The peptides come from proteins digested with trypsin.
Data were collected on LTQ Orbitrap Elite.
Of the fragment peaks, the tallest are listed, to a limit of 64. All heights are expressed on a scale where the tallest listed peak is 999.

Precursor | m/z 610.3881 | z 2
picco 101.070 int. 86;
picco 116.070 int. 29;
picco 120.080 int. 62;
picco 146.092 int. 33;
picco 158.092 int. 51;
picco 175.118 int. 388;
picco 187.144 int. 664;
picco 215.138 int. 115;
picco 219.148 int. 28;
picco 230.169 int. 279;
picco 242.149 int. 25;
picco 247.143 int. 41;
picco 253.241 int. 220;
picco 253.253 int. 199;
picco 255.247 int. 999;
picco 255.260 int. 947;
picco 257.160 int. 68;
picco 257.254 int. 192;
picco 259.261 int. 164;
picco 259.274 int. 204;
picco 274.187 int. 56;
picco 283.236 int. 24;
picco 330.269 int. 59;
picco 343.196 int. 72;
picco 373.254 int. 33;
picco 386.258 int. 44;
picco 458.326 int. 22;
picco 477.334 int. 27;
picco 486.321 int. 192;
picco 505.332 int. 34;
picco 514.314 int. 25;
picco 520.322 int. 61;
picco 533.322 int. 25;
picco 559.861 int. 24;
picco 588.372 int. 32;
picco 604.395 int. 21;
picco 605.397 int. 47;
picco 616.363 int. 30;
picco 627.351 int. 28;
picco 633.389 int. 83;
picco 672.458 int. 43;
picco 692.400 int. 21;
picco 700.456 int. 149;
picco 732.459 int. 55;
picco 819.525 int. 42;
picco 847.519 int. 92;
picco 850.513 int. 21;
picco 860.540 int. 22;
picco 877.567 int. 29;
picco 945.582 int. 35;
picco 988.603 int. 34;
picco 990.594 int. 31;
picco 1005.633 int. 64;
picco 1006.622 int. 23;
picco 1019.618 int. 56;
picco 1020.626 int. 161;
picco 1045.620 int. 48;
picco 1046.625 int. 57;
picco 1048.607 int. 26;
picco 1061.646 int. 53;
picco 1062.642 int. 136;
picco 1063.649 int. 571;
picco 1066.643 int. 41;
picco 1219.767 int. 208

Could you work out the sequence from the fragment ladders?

Converting the precursor at m/z 610.3881 (2+) to neutral mass gives 1218.762 Da.

With water plus a proton (19.018) as the starting point, the y ladder from the C-terminus reads:
y1 175.118: +156.100 = R
y2 274.187: +99.069 = V
y3 373.254: +99.067 = V
y4 520.322: +147.068 = F
y6 1005.633: +485.311 = a gap that may be K(+229.16) + Q (this step gives no order)
What is left from the last y ion to MH+: 214.14 = a gap that may be L/I + T (this step gives no order)

The b series is read from the N-terminus and starts from a proton (1.007):
b2 215.138: +214.131 = a gap that may be L/I + T (this step gives no order)
b3 343.196: +128.058 = Q
b4 700.456: +357.260 = K(+229.16)
b5 847.519: +147.063 = F
Remaining mass between the last b ion and MH+ - H2O: 354.24 = a gap, not read here

Partial sequence: [gap 214.131]QK[TMT6plex]FVVR.

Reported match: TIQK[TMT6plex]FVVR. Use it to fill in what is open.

214.131 = TI (calculated 214.132)
The whole peptide comes to 1218.765 Da, against 1218.762 measured.

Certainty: 90%
Annotated peaks:
* 101.070 = Imm-Q
* 120.080 = Imm-F
* 158.092 = y1-NH3
* 175.118 = y1
* 187.144 = a2
* 215.138 = b2
* 230.169 = intact tag
* 257.160 = y2-NH3
* 274.187 = y2
* 343.196 = b3
* 373.254 = y3
* 520.322 = y4
* 559.861 = y7 2+
* 633.389 = internal QK[TMT6plex]F
* 672.458 = a4
* 700.456 = b4
* 732.459 = internal QK[TMT6plex]FV
* 819.525 = a5
* 847.519 = b5
* 988.603 = y6-NH3
* 1005.633 = y6
* 1219.767 = precursor